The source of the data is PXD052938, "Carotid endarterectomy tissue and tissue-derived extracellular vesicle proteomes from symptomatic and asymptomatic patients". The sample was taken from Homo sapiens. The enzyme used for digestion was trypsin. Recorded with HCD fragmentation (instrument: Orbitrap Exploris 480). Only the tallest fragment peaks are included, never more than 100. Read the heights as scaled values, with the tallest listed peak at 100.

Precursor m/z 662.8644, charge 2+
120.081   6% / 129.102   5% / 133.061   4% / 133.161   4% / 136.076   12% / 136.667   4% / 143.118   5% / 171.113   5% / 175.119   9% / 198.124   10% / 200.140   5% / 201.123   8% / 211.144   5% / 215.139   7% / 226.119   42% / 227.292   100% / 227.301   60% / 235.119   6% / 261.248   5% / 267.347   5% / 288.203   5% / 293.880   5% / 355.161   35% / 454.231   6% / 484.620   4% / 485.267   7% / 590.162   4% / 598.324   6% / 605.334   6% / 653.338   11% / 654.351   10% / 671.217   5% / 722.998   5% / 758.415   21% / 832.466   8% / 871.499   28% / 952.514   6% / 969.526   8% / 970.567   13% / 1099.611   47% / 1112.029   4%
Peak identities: y9 = 1099.61, b2 = 226.12, b3 = 355.16, y7 = 871.50, y6 = 758.42, y8 = 970.57, a2 = 198.12, precursor-NH3^2 = 654.35, y1 = 175.12, y10-H2O^2 = 605.33, b4 = 454.23, y2 = 288.20
Interpretation: PQEVLNENLLR - high
Formula: C57H97N17O19
Precursor error: -0.3 ppm
Matched intensity: 42%
Cleavages seen: 6 of 10
From protein: Alpha-S1-casein (CSN1S1, P02662)
Protein's organism: Bos taurus
Termini: one end was not made by the enzyme
Residues whose order the peaks leave open: P1-Q2, N6-L9